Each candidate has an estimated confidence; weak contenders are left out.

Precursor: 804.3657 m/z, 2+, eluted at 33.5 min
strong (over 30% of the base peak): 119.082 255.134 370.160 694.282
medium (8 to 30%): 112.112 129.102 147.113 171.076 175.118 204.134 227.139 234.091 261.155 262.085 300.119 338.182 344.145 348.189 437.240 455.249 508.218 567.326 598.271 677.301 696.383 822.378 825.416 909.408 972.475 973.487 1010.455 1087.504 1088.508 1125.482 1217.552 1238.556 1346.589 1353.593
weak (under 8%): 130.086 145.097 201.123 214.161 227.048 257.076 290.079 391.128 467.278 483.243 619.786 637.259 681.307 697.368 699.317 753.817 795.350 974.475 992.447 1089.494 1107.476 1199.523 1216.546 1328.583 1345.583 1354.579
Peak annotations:
- 370.160: b3+
- 694.282: y7+
- 255.134: b2+
- 1125.482: y11+
- 262.085: EC(cam)-CO internal
- 1010.455: y10+
- 227.139: a2+
- 598.271: b5+
- 909.408: y9+
- 129.102: y1-H2O+
- 508.218: y5+
- 822.378: y8+
- 261.155: y3+
- 348.189: y4+
- 455.249: a4+
- 1353.593: y13+
- 204.134: y2+
- 147.113: y1+
- 677.301: y13++
- 112.112: a1+
- 344.145: DDL internal
- 1238.556: y12+
- 483.243: b4+
- 290.079: EC(cam) internal
- 1107.476: y11-H2O+
- 619.786: y12++
- 992.447: y10-H2O+
- 699.317: b6+
- 681.307: b6-H2O+
- 130.086: y1-NH3+
- 637.259: y6+
Matches:
1) (+26)-LDDLDTSKGEC(cam)SGGK (90%)
Monoisotopic mass: 1606.7145 Da
Precursor error: +1.5 ppm
Protein match: Superoxide dismutase copper/zinc binding domain-containing protein (DPMN_117744, A0A9D4JL19)
Protein positions: 63-77
Measured neutral mass: 1606.717 Da
Order not fixed by the main ion series: L1-D2

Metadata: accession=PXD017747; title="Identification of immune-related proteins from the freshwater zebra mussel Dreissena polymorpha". Material from Dreissena polymorpha was analysed. Digestion was done with trypsin. Spectra from Q Exactive HF.